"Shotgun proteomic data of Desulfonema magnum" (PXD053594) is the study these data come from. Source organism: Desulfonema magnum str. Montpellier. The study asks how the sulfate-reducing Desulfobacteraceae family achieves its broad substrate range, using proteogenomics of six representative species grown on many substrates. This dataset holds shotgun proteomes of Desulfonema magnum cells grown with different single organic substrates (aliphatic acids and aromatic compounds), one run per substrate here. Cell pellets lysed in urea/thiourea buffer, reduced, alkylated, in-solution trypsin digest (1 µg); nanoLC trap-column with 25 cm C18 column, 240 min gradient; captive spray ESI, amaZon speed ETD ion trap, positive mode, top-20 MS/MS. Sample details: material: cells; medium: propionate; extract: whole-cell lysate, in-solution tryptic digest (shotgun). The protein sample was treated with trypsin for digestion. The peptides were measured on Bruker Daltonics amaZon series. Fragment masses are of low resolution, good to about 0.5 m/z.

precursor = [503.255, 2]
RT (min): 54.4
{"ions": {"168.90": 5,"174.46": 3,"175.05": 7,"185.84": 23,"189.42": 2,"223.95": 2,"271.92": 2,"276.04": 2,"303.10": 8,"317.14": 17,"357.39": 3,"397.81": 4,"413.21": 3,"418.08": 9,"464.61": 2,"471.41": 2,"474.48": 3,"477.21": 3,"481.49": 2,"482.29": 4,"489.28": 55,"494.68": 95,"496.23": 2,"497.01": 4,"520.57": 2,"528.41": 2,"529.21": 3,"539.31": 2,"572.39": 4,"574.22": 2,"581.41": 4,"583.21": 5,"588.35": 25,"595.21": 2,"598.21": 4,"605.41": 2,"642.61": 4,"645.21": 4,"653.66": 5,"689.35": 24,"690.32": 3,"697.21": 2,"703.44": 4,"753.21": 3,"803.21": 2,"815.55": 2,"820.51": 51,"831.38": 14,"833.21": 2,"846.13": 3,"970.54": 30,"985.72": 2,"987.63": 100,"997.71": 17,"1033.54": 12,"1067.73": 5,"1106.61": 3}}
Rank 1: GQMTVWQR
How sure: 99%
PTMs: none | Monoisotopic mass: 1004.4862 Da | Explained intensity: 55% | Bonds covered: 6 of 7 | Taxon: Desulfonema magnum | Precursor neutral mass: 1004.495 Da | Residues the ladder does not order: G1-Q2
Annotation:
m/z 175.05: y1
m/z 303.10: y2
m/z 489.28: y3
m/z 588.35: y4
m/z 689.35: y5
m/z 820.51: y6
m/z 185.84: b2
m/z 317.14: b3
m/z 418.08: b4
m/z 703.44: b6
m/z 831.38: b7
m/z 494.68: precursor-H2O²⁺
m/z 690.32: y5+i